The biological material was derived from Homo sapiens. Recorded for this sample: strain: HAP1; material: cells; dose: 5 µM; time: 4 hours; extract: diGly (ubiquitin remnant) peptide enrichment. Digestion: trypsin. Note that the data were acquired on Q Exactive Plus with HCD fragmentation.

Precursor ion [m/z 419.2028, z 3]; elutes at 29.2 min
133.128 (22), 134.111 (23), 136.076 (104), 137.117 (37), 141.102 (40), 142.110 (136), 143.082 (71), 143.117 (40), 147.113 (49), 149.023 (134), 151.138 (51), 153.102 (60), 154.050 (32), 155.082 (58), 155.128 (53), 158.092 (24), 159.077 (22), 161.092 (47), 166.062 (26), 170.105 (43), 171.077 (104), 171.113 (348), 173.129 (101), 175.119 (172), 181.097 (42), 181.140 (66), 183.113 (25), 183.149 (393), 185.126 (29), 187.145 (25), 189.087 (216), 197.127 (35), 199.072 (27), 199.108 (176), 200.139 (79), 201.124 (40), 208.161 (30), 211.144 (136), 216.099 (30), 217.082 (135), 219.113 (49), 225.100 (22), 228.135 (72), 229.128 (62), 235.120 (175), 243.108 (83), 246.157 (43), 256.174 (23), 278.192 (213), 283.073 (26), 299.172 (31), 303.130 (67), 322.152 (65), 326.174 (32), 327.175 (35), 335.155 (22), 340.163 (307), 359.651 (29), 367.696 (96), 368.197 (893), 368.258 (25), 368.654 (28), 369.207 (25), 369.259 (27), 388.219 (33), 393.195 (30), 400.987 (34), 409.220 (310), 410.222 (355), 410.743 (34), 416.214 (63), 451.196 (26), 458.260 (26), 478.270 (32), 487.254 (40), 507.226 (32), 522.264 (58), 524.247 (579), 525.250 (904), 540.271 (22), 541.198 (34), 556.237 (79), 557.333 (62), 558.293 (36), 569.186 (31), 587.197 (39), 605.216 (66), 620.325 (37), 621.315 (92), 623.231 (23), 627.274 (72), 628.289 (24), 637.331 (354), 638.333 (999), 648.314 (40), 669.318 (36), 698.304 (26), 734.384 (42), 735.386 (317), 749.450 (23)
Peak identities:
- y2 +HS, 243.108
- y3 +P, 340.163
- y5 +SE, 556.237
- y6 +A, 627.274
- y7 +A, 698.304
- b2 +ST, 189.087
- b3 +N, 303.130
- b4 +I, 416.214
- b5 +A, 487.254
- b6 +A, 558.293
- y2-H2O, 225.100
- y3-H2O, 322.152
- y4-H2O, 451.196
- y11-H2O 2+, 525.250
- b2-H2O, 171.077
- b6-H2O, 540.271
- a2, 161.092
- a4, 388.219
- internal NIA, 299.172
Best candidate: STNIAAAASEPHS
Assignment confidence: secure, 99%
PTMs: none | Chemical formula: C51H82N16O21 | Calculated monoisotopic mass: 1254.5840 Da | Precursor error: +2.0 ppm | Matched intensity: 21% | Bond coverage: 9 of 12 | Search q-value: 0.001 | Protein match: 5'-deoxynucleotidase HDDC2 (HDDC2, Q7Z4H3) | Location: 192-204 | Neutral mass: 1254.587 Da | Stretches of unproven order: S1-T2, S9-E10, H12-S13
Apparently also in the isolation window: TPIDYAR (2+, m/z 418.22): y1 175.119, b2 199.108, y2 246.157, y3 409.220, y4 524.247, y5 637.331, y6 734.384